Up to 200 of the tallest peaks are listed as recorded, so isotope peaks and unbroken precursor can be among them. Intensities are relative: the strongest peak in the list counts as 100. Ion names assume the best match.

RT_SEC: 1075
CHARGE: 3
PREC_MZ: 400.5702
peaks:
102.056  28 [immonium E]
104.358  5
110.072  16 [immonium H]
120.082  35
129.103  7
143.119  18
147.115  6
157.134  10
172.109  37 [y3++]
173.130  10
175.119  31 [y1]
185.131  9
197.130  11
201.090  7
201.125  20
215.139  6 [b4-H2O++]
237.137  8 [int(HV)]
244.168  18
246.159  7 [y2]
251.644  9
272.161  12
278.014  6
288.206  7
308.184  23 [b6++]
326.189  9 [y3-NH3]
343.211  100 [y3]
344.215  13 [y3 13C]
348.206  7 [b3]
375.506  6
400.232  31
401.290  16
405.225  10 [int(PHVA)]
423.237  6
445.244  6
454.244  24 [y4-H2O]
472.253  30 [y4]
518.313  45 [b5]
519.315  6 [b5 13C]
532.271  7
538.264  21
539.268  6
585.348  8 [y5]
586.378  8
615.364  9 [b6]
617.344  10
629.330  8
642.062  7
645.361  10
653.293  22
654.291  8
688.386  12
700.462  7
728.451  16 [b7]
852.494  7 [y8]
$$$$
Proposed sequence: LPHVAPLEPAR 99%
Chemical formula: C55H90N16O14 | Calculated monoisotopic mass: 1198.6822 Da | Backbone bonds with an ion: 7 of 10 | Observed mass: 1198.689 Da

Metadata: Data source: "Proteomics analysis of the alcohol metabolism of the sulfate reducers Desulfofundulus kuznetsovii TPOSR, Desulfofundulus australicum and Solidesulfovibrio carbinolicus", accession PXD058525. Conditions of this sample: material: cells; genotype: wild type; treatment: electron donor: ethanol; dose: 20 mM; medium: sulfate basal medium with cobalt and vitamin B12; time: mid-exponential phase. The protease here was trypsin. Instrument used: Orbitrap Exploris 480. Fragmentation used: HCD.